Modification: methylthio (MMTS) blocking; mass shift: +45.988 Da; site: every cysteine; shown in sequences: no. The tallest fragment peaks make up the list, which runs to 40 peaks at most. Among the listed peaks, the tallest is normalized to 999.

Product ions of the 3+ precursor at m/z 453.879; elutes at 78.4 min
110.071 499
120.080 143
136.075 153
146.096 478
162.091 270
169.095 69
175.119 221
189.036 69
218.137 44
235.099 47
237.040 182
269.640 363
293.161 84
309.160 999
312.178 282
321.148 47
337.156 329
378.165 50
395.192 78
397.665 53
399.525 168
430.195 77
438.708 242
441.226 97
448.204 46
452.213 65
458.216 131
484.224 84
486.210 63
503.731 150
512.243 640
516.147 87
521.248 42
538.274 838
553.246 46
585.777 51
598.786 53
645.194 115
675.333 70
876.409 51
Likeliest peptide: (+26)-YFFSNHPEHR, very likely, 85%
Mods: an acetaldehyde adduct on the N-terminus; Calculated mass: 1358.6156 Da; Intensity explained: 77%; Protein: GLOBIN domain-containing protein (HPBE_LOCUS15075, A0A183G1J6)
Explained peaks:
110.071 immonium H
120.080 immonium F
136.075 immonium Y
162.091 a1
175.119 y1
269.640 y4^2
309.160 a2
312.178 y2
337.156 b2
395.192 y6^2
430.195 y7-NH3^2
438.708 y7^2
441.226 y3
448.204 prec-NH3^3
484.224 b3
486.210 internal-FSNH
503.731 y8-NH3^2
512.243 y8^2
521.248 y4-NH3
538.274 y4
553.246 b4-H2O
585.777 y9^2
675.333 y5
876.409 y7

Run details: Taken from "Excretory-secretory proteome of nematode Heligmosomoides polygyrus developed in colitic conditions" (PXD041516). Sample organism: Heligmosomoides polygyrus bakeri. Recorded for this sample: material: excretory-secretory products; time: L4 stage (6 days post infection). Proteins were proteolysed with trypsin. Instrument | LTQ Orbitrap Elite.